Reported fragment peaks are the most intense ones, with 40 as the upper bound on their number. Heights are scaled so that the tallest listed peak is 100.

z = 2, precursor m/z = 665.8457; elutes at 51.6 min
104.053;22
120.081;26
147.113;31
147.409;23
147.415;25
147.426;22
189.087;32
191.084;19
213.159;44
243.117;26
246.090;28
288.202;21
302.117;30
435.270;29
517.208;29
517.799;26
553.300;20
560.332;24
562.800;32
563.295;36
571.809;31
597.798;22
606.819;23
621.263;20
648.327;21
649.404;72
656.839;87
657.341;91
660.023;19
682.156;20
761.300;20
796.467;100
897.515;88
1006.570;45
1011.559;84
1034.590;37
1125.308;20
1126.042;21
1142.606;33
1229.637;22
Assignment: TSMNTFTLFLR
Est. probability: 99%
Chemical formula: C60H95N15O17S
Monoisotopic mass: 1329.6751 Da
Mass error: +1.3 ppm
Share of listed intensity explained: 64%
Cleavages seen: 8 of 10
Observed mass: 1329.677 Da
Order not fixed by the main ion series: T7-L8, L10-R11
Fragment matches: 104.05 immonium M, 120.08 immonium F, 189.09 b2, 246.09 internal-MN, 288.20 y2, 302.12 b3-18, 435.27 y3, 517.21 b5-18, 562.80 y9-18(2+), 563.30 y9-17(2+), 571.81 y9(2+), 606.82 y10-17(2+), 649.40 y5, 656.84 p-18(2+), 657.34 p-17(2+), 796.47 y6, 897.52 y7, 1011.56 y8, 1142.61 y9, 1229.64 y10

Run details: The fragments were produced by HCD. The sample consists of synthetic peptides.